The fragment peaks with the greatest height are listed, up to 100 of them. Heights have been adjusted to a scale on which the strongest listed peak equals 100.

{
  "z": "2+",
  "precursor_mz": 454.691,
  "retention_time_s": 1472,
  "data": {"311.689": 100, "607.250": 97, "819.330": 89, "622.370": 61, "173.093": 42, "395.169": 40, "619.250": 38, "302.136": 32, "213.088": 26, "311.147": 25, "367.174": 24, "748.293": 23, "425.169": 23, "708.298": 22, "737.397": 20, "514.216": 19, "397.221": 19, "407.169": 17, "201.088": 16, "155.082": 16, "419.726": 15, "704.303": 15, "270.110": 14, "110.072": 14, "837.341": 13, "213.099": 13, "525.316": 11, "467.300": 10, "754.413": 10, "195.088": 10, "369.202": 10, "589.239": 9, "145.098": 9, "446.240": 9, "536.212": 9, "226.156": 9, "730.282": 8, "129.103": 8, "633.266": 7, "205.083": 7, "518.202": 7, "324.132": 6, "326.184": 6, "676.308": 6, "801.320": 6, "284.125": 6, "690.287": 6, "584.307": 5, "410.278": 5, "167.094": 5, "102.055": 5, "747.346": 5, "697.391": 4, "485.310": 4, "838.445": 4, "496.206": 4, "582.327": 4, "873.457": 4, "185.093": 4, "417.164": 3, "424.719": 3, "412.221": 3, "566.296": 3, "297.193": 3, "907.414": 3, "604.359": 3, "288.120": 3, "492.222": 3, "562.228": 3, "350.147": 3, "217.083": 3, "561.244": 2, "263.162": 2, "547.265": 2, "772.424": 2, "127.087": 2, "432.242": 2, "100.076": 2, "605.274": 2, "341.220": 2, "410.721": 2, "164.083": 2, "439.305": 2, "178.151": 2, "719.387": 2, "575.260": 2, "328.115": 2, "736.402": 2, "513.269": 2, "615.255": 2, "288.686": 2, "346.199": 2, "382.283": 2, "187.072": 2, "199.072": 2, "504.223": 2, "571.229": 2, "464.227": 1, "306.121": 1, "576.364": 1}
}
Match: AEGHPDPDA 0.99
Modifications: none
Molecular formula: C37H53N11O16
Explained intensity: 47%
Bond coverage: 7 of 8
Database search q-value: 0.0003
Protein: RNA-binding protein 25 (RBM25, P49756)
Protein positions: 552-560
Observed mass: 907.367 Da
Stretches of unproven order: G3-H4
Peak identities: imm. E 102.055 | imm. H 110.072 | a2 173.093 | y2-18 187.072 | b2 201.088 | y2 205.083 | y3-18 284.125 | y3 302.136 | int. EGH-18 306.121 | int. EGH 324.132 | int. DPD 328.115 | int. HPD 350.147 | a4 367.174 | b4 395.169 | int. GHPD 407.169 | y4 417.164 | int. PDPD 425.169 | a5 464.227 | b5 492.222 | y5-18 496.206 | y5 514.216 | b6-18 589.239 | b6 607.250 | y6-18 633.266 | a7 676.308 | y7-18 690.287 | b7 704.303 | y7 708.298 | b8-18 801.320 | b8 819.330 | y8 837.341
Likely also present: ATDPKAIGH [z=2] - y2 213.099 | b3 288.120 | y3 326.184 | y4 397.221 | b5 513.269 | y5 525.316 | b6 584.307 | y6 622.370 | b7 697.391 | y7 737.397 | b8 754.413 | y8 838.445

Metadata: The sample is from Homo sapiens. Experimental condition: strain: HCT116; material: colon cancer cells. Was there a digestion step? No, the peptides were measured without protease treatment. What were the spectra measured on? Orbitrap Fusion Lumos.